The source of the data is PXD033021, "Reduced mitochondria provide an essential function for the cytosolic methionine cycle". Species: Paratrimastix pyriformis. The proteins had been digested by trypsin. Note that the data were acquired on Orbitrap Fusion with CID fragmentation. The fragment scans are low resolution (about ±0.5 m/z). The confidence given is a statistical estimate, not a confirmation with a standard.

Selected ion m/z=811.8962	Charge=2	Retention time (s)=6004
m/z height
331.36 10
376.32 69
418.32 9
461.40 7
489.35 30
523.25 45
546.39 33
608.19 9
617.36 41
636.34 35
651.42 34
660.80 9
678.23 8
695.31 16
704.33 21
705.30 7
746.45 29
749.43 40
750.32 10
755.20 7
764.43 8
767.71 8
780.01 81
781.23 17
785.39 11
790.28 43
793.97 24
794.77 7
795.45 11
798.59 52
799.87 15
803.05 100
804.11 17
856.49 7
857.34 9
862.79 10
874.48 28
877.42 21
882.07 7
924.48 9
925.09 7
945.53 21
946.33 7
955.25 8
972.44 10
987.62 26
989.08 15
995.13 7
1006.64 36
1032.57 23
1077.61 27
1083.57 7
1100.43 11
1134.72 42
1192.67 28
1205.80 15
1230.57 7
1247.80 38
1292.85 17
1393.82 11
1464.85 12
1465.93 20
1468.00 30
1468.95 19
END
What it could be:
1) TNSQC(+57.02)SFFQFK(+229.16) (very high)
Modified residues: carbamidomethylation on C5 and a TMT 6/10/11-plex tag on K11; Elemental formula: C70[13C]4H108N17[15N]O21S; Calculated monoisotopic mass: 1621.7762 Da; Share of listed intensity explained: 32%; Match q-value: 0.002; From protein: AP complex subunit sigma (PAPYR_1261, A0ABQ8USI5); Species: Paratrimastix pyriformis; Observed mass: 1621.778 Da; Order not shown by the fragments: T1-N2
Marked peaks: 376.32: y1, 523.25: y2, 651.42: y3, 660.80: y8(2+), 678.23: b6, 704.33: y9(2+), 798.59: y4, 803.05: precursor-H2O(2+), 945.53: y5, 972.44: b8, 1032.57: y6, 1083.57: b9-NH3, 1100.43: b9, 1192.67: y7, 1230.57: b10-NH3